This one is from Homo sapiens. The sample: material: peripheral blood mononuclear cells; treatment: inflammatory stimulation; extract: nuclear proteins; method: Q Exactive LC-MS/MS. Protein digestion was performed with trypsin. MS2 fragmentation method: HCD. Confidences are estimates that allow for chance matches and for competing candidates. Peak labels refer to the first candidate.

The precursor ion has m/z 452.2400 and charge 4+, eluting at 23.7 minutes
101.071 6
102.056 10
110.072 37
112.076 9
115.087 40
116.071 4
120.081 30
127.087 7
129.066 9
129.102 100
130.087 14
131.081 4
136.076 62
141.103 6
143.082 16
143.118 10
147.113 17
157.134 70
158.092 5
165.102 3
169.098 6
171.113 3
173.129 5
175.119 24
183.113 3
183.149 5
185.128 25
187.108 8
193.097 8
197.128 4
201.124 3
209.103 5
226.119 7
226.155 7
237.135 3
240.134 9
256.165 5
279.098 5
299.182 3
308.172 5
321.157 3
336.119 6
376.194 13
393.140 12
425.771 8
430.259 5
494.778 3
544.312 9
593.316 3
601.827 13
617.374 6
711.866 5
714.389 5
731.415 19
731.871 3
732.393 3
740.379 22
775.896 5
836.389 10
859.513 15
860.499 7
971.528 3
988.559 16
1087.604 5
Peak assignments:
int(AG-CO) 101.071
imm(E) 102.056
int(AA-CO) 115.087
int(AG) 129.066
y1-H2O 129.102
y1-NH3 130.087
imm(Y) 136.076
int(AA) 143.082
y1 147.113
a2 157.134
b2 185.128
b3 256.165
int(YD) 279.098
int(GYD) 336.119
int(GGYD) 393.140
y7++ 430.259
y8++ 494.778
y9++ 544.312
y10-NH3++ 593.316
y10++ 601.827
y5 617.374
y12++ 711.866
y6-NH3 714.389
y6 731.415
y13-NH3++ 731.871
y13++ 740.379
y14++ 775.896
y7 859.513
y8-NH3 971.528
y8 988.559
y9 1087.604
Interpretation: ALAAGGYDVEKNNSRIK
Posterior probability: 0.90
Close rivals: n/a
Formula: C77H128N24O26 | Monoisotopic mass: 1804.9432 Da | Share of listed intensity explained: 67% | Cleavages seen: 11 of 16 | Species: Homo sapiens | Precursor neutral mass: 1804.931 Da | Stretches of unproven order: A1-L2, G6-Y7, N13-I16